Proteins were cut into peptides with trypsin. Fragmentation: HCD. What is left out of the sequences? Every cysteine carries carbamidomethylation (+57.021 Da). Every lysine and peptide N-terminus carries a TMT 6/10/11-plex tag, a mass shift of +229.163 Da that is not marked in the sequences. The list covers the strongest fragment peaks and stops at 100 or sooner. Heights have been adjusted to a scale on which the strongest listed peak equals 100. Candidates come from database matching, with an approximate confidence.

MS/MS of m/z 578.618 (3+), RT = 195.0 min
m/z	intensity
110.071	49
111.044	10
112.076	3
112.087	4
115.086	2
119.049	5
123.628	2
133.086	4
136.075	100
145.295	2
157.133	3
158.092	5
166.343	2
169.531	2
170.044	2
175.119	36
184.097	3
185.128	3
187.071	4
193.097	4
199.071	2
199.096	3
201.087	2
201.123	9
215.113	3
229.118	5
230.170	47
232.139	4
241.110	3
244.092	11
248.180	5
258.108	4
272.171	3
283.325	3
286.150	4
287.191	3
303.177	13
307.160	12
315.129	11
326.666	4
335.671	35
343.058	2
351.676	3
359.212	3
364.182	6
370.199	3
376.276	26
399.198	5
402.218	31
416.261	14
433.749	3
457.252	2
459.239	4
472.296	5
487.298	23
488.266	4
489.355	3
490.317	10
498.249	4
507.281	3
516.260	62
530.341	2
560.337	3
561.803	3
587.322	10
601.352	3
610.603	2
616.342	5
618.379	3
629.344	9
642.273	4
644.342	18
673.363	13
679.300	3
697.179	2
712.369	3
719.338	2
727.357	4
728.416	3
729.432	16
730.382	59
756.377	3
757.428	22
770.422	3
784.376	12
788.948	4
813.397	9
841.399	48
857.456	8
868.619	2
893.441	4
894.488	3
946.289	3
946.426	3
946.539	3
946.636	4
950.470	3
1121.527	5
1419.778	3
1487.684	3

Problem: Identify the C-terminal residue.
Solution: The residue is arginine (R).

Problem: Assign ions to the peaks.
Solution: 175.119 = y1 +R, 232.139 = y2 +G, 303.177 = y3 +A, 416.261 = y4 +L, 487.298 = y5 +A, 616.342 = y6 +E, 673.363 = y7 +G, 730.382 = y8 +G, 893.441 = y9 +Y, 950.470 = y10 +G, 1121.527 = y13 +GGG, 287.191 = b1 +G, 402.218 = b2 +D, 459.239 = b3 +G, 516.260 = b4 +G, 727.357 = b7 +PGG, 784.376 = b8 +G, 841.399 = b9 +G, 158.092 = y1-NH3, 215.113 = y2-NH3, 286.150 = y3-NH3, 712.369 = y8-H2O, 498.249 = b4-H2O, 488.266 = a4, 756.377 = a8, 157.133 = internal AL-CO, 185.128 = internal AL, 187.071 = internal GE, 201.087 = internal EA, 244.092 = internal GGE, 258.108 = internal GEA, 315.129 = internal GGEA, 112.087 = imm R-NH3, 136.075 = imm Y, 230.170 = whole tag

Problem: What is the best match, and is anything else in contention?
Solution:
1. GDGGPGGGGYGGEALAGR | 99%

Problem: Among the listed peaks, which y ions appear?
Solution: y1, y2, y3, y4, y5, y6, y7, y8, y9, y10 and y13.